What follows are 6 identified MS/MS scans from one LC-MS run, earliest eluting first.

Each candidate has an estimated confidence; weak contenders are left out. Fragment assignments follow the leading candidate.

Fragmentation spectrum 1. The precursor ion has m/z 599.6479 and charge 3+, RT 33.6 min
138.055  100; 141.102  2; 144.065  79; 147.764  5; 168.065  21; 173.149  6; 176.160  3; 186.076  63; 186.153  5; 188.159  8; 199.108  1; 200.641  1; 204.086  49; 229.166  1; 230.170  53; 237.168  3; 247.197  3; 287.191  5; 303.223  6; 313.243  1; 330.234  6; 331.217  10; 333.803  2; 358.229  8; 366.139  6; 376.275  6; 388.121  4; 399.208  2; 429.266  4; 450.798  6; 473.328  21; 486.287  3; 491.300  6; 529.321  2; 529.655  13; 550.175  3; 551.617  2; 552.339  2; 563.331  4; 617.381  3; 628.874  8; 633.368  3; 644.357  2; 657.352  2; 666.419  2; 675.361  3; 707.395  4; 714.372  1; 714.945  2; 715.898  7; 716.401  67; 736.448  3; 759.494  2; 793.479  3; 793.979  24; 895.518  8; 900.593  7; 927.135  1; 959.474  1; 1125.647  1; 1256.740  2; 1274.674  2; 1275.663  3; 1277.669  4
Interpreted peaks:
m/z 376.28: y1
m/z 473.33: y2
m/z 237.17: y2 2+
m/z 617.38: y4
m/z 358.23: b1
m/z 429.27: b2
m/z 486.29: b3
m/z 657.35: b6
m/z 714.37: b7
m/z 959.47: b10
m/z 330.23: a1
m/z 138.06: ox HexNAc fragment
m/z 144.07: ox HexNAc fragment
m/z 168.07: ox HexNAc-2H2O
m/z 186.08: ox HexNAc-H2O
m/z 204.09: ox HexNAc
m/z 366.14: ox HexHexNAc
m/z 716.40: Y0 2+
m/z 230.17: cleaved tag
Top candidate: [TMT6plex]-QAGGGGGTGSPK[TMT6plex] with O-linked sugar of composition HexNAc1Hex1 (+365.132 Da); the site is not settled
Chance of being right: 90%

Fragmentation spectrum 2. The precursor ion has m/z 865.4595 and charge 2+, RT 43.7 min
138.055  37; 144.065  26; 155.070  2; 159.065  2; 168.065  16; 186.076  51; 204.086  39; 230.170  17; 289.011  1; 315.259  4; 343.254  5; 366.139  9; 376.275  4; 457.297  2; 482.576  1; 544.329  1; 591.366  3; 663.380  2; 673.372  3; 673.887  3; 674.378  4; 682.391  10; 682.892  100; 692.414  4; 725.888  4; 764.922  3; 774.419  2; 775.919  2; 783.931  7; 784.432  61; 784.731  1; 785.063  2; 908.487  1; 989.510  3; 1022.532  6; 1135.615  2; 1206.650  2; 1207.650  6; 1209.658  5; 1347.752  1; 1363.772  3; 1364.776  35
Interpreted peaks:
m/z 376.28: y1
m/z 591.37: y3
m/z 692.41: y4
m/z 908.49: y6
m/z 1022.53: y7
m/z 343.25: b1
m/z 457.30: b2
m/z 544.33: b3
m/z 673.37: b4
m/z 774.42: b5
m/z 989.51: b7
m/z 315.26: a1
m/z 138.06: ox HexNAc fragment
m/z 144.07: ox HexNAc fragment
m/z 168.07: ox HexNAc-2H2O
m/z 186.08: ox HexNAc-H2O
m/z 204.09: ox HexNAc
m/z 366.14: ox HexHexNAc
m/z 682.89: Y0 2+
m/z 784.43: Y1 2+
m/z 1364.78: Y0
m/z 230.17: cleaved tag
Top candidate: [TMT6plex]-INSETNTK[TMT6plex] and O-linked sugar of composition HexNAc1Hex1 (+365.132 Da), position not fixed by the fragments
Chance of being right: 90%

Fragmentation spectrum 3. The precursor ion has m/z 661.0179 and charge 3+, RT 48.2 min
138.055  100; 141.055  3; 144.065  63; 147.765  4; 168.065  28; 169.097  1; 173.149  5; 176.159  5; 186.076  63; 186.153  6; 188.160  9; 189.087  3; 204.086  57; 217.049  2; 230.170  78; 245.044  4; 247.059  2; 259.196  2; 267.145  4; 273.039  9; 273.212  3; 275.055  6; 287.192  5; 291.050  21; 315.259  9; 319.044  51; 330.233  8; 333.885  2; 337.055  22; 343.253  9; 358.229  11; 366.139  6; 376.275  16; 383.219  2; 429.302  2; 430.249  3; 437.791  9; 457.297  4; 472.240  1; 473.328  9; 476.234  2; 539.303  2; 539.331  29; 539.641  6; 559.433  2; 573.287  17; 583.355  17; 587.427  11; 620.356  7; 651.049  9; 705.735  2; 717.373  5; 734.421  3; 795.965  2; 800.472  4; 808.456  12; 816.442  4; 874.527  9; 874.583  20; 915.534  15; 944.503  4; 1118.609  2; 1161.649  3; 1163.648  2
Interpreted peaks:
m/z 376.28: y1
m/z 473.33: y2
m/z 800.47: y5
m/z 358.23: b2
m/z 717.37: b6
m/z 816.44: b7
m/z 273.21: a1
m/z 330.23: a2
m/z 138.06: ox HexNAc fragment
m/z 144.07: ox HexNAc fragment
m/z 168.07: ox HexNAc-2H2O
m/z 186.08: ox HexNAc-H2O
m/z 204.09: ox HexNAc
m/z 366.14: ox HexHexNAc
m/z 539.30: Y0 3+
m/z 808.46: Y0 2+
m/z 230.17: cleaved tag
Top candidate: [TMT6plex]-AGSGSQVPTEPK[TMT6plex], carrying O-linked sugar of composition HexNAc1Hex1 (+365.132 Da) at an undetermined site
Chance of being right: 90%

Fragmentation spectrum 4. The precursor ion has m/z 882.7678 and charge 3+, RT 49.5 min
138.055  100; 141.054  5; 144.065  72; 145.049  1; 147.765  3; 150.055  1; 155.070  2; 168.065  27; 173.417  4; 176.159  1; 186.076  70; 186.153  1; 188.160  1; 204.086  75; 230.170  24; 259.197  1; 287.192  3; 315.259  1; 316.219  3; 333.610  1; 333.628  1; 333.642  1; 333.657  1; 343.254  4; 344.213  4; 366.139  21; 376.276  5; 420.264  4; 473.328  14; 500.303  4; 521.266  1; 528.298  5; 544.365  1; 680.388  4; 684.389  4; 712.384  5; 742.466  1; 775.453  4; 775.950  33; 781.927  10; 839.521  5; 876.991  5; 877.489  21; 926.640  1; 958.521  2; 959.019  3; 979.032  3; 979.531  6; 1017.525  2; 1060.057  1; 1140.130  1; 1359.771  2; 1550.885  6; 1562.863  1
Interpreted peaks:
m/z 376.28: y1
m/z 473.33: y2
m/z 544.37: y3
m/z 742.47: y5
m/z 839.52: y6
m/z 420.26: y6 2+
m/z 287.19: b1
m/z 344.21: b2
m/z 528.30: b4
m/z 712.38: b6
m/z 259.20: a1
m/z 316.22: a2
m/z 500.30: a4
m/z 684.39: a6
m/z 138.06: ox HexNAc fragment
m/z 144.07: ox HexNAc fragment
m/z 168.07: ox HexNAc-2H2O
m/z 186.08: ox HexNAc-H2O
m/z 204.09: ox HexNAc
m/z 366.14: ox HexHexNAc
m/z 775.95: Y0 2+
m/z 877.49: Y1 2+
m/z 1550.89: Y0
m/z 230.17: cleaved tag
Top candidate: [TMT6plex]-GGPSPSPPTAPK[TMT6plex] with O-linked sugar of composition HexNAc3Hex3 (+1095.397 Da); the site is not settled
Chance of being right: 90%

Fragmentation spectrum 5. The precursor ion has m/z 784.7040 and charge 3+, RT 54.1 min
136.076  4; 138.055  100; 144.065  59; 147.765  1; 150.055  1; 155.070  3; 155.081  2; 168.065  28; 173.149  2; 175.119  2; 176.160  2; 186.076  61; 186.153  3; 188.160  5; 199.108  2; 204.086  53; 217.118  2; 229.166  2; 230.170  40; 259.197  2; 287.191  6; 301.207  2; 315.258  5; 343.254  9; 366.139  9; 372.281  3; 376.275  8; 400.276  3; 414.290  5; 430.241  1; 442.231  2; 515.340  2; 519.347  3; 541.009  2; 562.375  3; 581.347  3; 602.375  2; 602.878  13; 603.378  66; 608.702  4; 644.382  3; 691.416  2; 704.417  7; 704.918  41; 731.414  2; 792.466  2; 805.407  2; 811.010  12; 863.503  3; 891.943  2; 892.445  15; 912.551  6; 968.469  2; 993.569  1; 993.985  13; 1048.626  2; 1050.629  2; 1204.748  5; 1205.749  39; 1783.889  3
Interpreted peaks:
m/z 175.12: y1
m/z 430.24: y4
m/z 287.19: b1
m/z 400.28: b2
m/z 805.41: b6
m/z 968.47: b7
m/z 259.20: a1
m/z 372.28: a2
m/z 138.06: ox HexNAc fragment
m/z 144.07: ox HexNAc fragment
m/z 168.07: ox HexNAc-2H2O
m/z 186.08: ox HexNAc-H2O
m/z 204.09: ox HexNAc
m/z 366.14: ox HexHexNAc
m/z 892.45: Y0 2+
m/z 993.99: Y1 2+
m/z 1783.89: Y0
m/z 155.08: internal-PG
m/z 199.11: internal-PT
m/z 136.08: imm(Y)
m/z 230.17: cleaved tag
Top candidate: [TMT6plex]-GIC[Carbamidomethyl]GTSYPTTSPGTR and O-linked sugar of composition HexNAc2Hex1 (+568.212 Da), position not fixed by the fragments
Chance of being right: 90%

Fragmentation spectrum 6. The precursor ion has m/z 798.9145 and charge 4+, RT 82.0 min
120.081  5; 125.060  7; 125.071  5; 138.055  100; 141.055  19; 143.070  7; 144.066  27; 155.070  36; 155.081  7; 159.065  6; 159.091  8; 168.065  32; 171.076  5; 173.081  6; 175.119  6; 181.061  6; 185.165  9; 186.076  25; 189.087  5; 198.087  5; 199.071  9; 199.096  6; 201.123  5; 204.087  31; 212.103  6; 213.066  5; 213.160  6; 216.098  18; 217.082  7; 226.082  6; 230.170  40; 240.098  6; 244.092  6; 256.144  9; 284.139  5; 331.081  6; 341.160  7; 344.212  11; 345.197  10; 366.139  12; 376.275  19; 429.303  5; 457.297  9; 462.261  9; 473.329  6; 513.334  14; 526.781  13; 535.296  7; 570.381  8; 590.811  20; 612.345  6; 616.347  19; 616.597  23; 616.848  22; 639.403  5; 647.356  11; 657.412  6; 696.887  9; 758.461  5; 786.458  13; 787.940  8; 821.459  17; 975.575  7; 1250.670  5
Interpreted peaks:
m/z 376.28: y1
m/z 513.33: y2
m/z 344.21: b1
m/z 457.30: b2
m/z 570.38: b3
m/z 657.41: b4
m/z 786.46: b5
m/z 462.26: b6 2+
m/z 526.78: b7 2+
m/z 590.81: b8 2+
m/z 647.36: b9 2+
m/z 696.89: b10 2+
m/z 639.40: b4-H2O
m/z 787.94: b12-H2O 2+
m/z 429.30: a2
m/z 758.46: a5
m/z 138.06: ox HexNAc fragment
m/z 144.07: ox HexNAc fragment
m/z 168.07: ox HexNAc-2H2O
m/z 186.08: ox HexNAc-H2O
m/z 204.09: ox HexNAc
m/z 366.14: ox HexHexNAc
m/z 616.35: Y0 4+
m/z 821.46: Y0 3+
m/z 185.17: internal-LV-CO
m/z 189.09: internal-SE-CO
m/z 199.07: internal-SE-H2O
m/z 201.12: internal-LS
m/z 213.16: internal-LV
m/z 217.08: internal-SE
m/z 230.17: cleaved tag
m/z 616.60: Y0 4+ iso1
m/z 616.85: Y0 4+ iso2
Top candidate: [TMT6plex]-NLLSEHEQLVVTLEDHK[TMT6plex] with O-linked sugar of composition HexNAc2Hex2 (+730.264 Da); the site is not settled
Chance of being right: 90%

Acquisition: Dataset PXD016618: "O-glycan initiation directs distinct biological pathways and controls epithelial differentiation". Sample source (organism): Homo sapiens. Recorded for this sample: run type: fraction series; strain: HaCaT; material: keratinocyte cell line; extract: Jacalin lectin enriched desialylated O-glycopeptides; method: TMT10plex, Orbitrap Fusion, HCD/ETD; mixed conditions: wild type, GALNT1 knockout, GALNT2 knockout, GALNT3 knockout (three clones each); fraction: high pH fraction 4. The digest was prepared with trypsin.